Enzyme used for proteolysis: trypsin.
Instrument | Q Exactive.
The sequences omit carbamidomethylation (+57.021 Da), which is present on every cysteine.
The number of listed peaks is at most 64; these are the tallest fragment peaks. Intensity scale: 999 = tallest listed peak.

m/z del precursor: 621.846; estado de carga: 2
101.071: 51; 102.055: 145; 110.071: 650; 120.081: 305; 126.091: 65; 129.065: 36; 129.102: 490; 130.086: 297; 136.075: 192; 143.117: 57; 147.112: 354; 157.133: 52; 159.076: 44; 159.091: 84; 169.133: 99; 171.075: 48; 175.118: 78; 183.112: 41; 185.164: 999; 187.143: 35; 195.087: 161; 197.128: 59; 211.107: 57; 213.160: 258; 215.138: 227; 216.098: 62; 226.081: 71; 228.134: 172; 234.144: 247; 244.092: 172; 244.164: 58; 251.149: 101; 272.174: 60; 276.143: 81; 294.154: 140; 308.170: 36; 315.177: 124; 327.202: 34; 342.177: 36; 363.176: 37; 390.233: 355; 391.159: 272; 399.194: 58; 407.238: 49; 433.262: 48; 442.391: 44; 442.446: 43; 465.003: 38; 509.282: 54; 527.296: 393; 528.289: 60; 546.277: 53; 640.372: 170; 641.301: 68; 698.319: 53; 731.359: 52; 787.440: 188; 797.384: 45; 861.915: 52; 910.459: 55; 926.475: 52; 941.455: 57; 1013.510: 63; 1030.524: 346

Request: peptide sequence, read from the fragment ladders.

Neutral precursor mass: 1241.677 Da, from m/z 621.846 at charge 2+.

Reading the y ions from the C-terminus, with water plus a proton (19.018) as the start:
y1 147.112: +128.094 = K
y2 234.144: +87.032 = S
y ion 390.233: +156.089 = a gap consistent with R, or G + V
y ion 527.296: +137.063 = H
y ion 640.372: +113.076 = L/I
y ion 787.440: +147.068 = F
y ion 1030.524: +243.084 = a gap consistent with D + Q, or E + N, or G + W
MH+ minus the last y ion: 212.16 = a gap consistent with L/I + V

b-ion ladder, read starting at the N-terminus, from a single proton (1.007):
b2 213.160: +212.153 = a gap consistent with L/I + V
b3 327.202: +114.042 = N

b 327.202 plus y 787.440 differs from the neutral mass plus two protons by 129.05 = E

Partial sequence: <gap 212.153>NEFLH<gap 156.089>SK. Any L could be I.

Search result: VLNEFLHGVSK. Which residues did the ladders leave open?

Gap 212.153 -> VL (212.152)
Gap 156.089 -> GV (156.090)
Calculated mass 1241.677 Da; observed 1241.677 Da.

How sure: 0.99
Fragment ions: 147.112 = y_1 | 234.144 = y_2 | 390.233 = y_4 | 527.296 = y_5 | 640.372 = y_6 | 787.440 = y_7 | 1030.524 = y_9 | 213.160 = b_2 | 327.202 = b_3 | 129.102 = y_1-H2O | 130.086 = y_1-NH3 | 509.282 = y_5-H2O | 1013.510 = y_9-NH3 | 185.164 = a_2 | 195.087 = int(HG) | 216.098 = int(NE-CO) | 226.081 = int(NE-H2O) | 228.134 = int(LN) | 244.092 = int(NE) | 251.149 = int(LH) | 294.154 = int(HGV) | 308.170 = int(LHG) | 391.159 = int(NEF) | 407.238 = int(LHGV) | 102.055 = E immonium | 110.071 = H immonium | 120.081 = F immonium